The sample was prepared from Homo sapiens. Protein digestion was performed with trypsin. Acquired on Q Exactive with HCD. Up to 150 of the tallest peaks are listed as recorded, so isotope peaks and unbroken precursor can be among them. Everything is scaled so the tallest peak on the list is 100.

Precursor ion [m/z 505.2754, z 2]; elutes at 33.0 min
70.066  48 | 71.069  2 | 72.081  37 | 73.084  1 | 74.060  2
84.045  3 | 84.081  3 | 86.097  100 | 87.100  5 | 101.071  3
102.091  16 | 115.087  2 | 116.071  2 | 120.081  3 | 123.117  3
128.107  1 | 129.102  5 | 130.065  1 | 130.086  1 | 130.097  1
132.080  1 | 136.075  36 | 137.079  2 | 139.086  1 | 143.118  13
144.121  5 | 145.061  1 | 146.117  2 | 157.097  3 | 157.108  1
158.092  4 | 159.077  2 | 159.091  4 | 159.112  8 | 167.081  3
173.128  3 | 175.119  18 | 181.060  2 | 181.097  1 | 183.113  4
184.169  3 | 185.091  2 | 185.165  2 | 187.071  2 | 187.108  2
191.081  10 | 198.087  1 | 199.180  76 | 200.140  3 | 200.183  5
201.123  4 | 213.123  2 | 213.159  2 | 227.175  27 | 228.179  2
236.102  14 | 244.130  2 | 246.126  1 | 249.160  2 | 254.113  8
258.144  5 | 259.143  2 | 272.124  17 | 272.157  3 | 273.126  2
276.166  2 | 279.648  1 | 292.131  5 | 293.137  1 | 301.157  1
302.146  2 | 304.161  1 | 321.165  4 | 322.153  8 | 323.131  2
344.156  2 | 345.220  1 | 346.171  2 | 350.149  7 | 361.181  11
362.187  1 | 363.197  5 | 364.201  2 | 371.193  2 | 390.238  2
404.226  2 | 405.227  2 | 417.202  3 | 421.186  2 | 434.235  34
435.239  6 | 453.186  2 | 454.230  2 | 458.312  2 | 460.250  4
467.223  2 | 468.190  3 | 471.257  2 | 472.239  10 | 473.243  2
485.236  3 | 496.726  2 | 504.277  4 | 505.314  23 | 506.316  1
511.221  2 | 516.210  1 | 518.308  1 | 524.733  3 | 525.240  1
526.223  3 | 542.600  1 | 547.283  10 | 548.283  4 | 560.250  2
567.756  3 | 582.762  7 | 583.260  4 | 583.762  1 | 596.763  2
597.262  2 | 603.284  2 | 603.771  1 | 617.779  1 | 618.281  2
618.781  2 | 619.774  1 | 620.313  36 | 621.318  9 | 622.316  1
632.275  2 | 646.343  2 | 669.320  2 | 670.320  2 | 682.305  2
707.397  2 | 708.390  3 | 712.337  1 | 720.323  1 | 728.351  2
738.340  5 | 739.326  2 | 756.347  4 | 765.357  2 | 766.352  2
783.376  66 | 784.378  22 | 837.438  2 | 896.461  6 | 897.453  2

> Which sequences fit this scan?
LIYWASTR
ID confidence: very strong, 99%

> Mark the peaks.
175.12: y1+, 276.17: y2+, 363.20: y3+, 434.24: y4+, 620.31: y5+, 783.38: y6+, 896.46: y7+, 227.18: b2+, 390.24: b3+, 157.11: y1-H2O+, 158.09: y1-NH3+, 259.14: y2-NH3+, 346.17: y3-NH3+, 603.28: y5-NH3+, 302.15: y5-NH3++, 766.35: y6-NH3+, 199.18: a2+, 159.08: int AS, 322.15: int YW-CO, 350.15: int YW, 421.19: int YWA, 74.06: immonium T, 86.10: immonium L/I, 136.08: immonium Y, 159.09: immonium W, 87.10: immonium L/I 13C, 137.08: immonium Y 13C, 200.18: a2+ 13C, 228.18: b2+ 13C, 364.20: y3+ 13C, 435.24: y4+ 13C, 621.32: y5+ 13C, 622.32: y5+ 13C2, 784.38: y6+ 13C

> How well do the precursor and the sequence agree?
Error in ppm: -3.0 (calculated m/z 505.2769).

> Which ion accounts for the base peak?
The peak at m/z 86.097 is the ion immonium L/I, which here means the immonium ion of leucine or isoleucine.

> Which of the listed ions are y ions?
y1, y2, y3, y4, y5, y6 and y7.